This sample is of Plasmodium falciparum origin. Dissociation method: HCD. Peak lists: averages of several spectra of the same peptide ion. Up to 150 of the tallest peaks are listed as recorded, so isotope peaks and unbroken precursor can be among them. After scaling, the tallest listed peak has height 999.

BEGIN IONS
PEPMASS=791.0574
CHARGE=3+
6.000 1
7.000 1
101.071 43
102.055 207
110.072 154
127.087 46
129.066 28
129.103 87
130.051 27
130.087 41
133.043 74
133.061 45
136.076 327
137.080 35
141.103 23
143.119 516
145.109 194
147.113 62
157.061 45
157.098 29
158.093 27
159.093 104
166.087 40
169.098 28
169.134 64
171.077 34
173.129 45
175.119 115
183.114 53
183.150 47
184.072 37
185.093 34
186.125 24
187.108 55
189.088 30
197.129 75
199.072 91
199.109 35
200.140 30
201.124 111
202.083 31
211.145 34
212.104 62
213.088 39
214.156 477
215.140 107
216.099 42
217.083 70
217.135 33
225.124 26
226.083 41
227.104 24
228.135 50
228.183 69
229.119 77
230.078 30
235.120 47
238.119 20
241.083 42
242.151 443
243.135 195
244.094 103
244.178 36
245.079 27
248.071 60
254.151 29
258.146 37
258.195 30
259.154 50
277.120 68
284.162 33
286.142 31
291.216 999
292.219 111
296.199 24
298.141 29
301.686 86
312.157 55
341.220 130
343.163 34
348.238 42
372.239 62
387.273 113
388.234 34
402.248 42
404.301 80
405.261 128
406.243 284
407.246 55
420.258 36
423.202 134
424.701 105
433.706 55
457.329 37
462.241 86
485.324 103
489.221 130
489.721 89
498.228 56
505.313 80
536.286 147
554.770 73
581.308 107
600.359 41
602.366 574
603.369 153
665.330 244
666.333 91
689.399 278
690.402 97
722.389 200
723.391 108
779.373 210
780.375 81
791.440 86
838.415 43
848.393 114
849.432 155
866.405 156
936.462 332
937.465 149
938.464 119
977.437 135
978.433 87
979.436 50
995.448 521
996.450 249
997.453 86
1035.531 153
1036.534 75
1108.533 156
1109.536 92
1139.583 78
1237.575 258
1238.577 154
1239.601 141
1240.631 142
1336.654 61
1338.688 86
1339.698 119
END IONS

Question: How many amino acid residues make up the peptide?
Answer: Length: 18 residues.

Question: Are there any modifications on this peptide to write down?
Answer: Yes, an iTRAQ 4-plex tag on the N-terminus, carbamidomethylation on C13 and an iTRAQ 4-plex tag on K18.

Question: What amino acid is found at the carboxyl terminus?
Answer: Lysine, symbol K.

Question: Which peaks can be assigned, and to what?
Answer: 102.055: E immonium | 133.043: C(cam) immonium | 136.076: Y immonium | 137.080: Y immonium 13C | 145.109: cleaved tag | 157.098: SP-CO internal | 169.098: VS-H2O internal | 169.134: PV-CO internal | 184.072: NS-H2O internal | 185.093: SP internal | 187.108: VS internal | 189.088: SE-CO internal | 197.129: PV internal | 199.072: SE-H2O internal | 201.124: DL-CO internal | 202.083: NS internal | 215.140: LE-CO internal | 216.099: EN-CO internal | 217.083: SE internal | 225.124: LE-H2O internal | 226.083: EN-H2O internal | 229.119: DL internal | 243.135: LE internal | 244.094: EN internal | 248.071: SC[Carbamidomethyl] internal | 284.162: SPV internal | 291.216: y1 | 292.219: y1 13C | 301.686: y4(2+) | 312.157: PVD internal | 388.234: y2-H2O | 406.243: y2 | 407.246: y2 13C | 423.202: b2 | 505.313: y3 | 536.286: b3 | 602.366: y4 | 603.369: y4 13C | 665.330: b4 | 666.333: b4 13C | 689.399: y5 | 690.402: y5 13C | 779.373: b5 | 780.375: b5 13C | 838.415: a6 | 848.393: b6-H2O | 849.432: y6 | 866.405: b6 | 936.462: y7 | 937.465: y7 13C | 938.464: y7 13C2 | 977.437: b7-H2O | 978.433: b7-H2O 13C | 979.436: b7-H2O 13C2 | 995.448: b7 | 996.450: b7 13C | 997.453: b7 13C2 | 1035.531: y8 | 1036.534: y8 13C | 1108.533: b8 | 1109.536: b8 13C | 1237.575: b9 | 1238.577: b9 13C | 1239.601: b9 13C2 | 1336.654: b10

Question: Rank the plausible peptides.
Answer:
1. [iTRAQ4plex]-YDLENSELEVVSC[Carbamidomethyl]SPVDK[iTRAQ4plex] [firm, 99%]